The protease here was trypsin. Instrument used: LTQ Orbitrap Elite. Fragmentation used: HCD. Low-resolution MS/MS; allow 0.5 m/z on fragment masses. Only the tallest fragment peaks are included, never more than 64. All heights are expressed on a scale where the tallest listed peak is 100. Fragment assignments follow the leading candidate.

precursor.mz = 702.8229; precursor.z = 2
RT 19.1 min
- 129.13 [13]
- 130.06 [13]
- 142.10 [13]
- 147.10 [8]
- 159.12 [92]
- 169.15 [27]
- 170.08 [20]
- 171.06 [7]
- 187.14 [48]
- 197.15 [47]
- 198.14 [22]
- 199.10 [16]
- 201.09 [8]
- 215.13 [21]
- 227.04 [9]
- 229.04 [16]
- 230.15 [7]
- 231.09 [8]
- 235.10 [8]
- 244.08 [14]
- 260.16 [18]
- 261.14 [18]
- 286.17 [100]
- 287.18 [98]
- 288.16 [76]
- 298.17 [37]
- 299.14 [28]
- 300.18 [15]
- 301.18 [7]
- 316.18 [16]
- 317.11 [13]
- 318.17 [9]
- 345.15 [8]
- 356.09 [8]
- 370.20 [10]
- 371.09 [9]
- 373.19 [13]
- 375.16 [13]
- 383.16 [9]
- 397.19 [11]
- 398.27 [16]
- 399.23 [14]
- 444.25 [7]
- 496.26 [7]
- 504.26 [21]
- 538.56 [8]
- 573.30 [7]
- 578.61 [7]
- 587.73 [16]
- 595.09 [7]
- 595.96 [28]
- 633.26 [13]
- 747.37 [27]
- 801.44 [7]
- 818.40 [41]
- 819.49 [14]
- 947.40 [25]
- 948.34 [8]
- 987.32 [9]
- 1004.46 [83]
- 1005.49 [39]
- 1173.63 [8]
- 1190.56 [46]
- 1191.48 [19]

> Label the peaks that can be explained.
147.10 (y1), 261.14 (y2), 375.16 (y3), 504.26 (y4), 633.26 (y5), 747.37 (y6), 818.40 (y7), 947.40 (y8), 1004.46 (y9), 1190.56 (y10), 595.96 (y10++), 215.13 (b2), 129.13 (y1-H2O), 801.44 (y7-NH3), 1173.63 (y10-NH3), 197.15 (b2-H2O), 383.16 (b3-H2O), 187.14 (a2), 373.19 (a3), 159.12 (imm. W), 819.49 (y7 isotope), 948.34 (y8 isotope), 1005.49 (y9 isotope), 1191.48 (y10 isotope)

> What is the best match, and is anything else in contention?
ITWGEANEENNK 99%